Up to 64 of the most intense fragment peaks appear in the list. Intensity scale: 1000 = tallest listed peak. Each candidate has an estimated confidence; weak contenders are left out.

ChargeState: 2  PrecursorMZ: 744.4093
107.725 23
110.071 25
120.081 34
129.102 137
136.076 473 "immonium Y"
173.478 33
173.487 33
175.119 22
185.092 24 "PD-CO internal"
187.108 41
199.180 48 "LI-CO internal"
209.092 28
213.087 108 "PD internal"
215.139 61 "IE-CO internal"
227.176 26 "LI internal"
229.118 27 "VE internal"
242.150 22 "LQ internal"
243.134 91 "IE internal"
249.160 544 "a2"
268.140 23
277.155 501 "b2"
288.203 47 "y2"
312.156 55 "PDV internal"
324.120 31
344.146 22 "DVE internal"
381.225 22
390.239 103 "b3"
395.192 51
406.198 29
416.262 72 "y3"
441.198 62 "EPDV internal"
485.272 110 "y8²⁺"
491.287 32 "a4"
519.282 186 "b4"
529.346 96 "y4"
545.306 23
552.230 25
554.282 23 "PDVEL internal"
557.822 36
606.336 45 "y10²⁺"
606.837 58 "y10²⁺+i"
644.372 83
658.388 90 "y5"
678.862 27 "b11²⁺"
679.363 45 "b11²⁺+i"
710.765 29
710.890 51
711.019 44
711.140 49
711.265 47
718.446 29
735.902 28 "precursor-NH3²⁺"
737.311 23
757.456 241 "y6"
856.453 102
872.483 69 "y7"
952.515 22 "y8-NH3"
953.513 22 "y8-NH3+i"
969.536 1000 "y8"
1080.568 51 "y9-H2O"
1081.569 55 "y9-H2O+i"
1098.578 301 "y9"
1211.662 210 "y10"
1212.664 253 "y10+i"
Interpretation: YLIEPDVELQRI 0.99
Mods: none
Calculated mass: 1486.8031 Da
Bond coverage: 10 of 11
Protein match: Armadillo repeat-containing protein 8 (ARMC8, Q8IUR7)
Precursor neutral mass: 1486.804 Da

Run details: Sample source (organism): Homo sapiens. No protease step here; the peptides were measured undigested. Instrument = Orbitrap Fusion; fragmentation = HCD.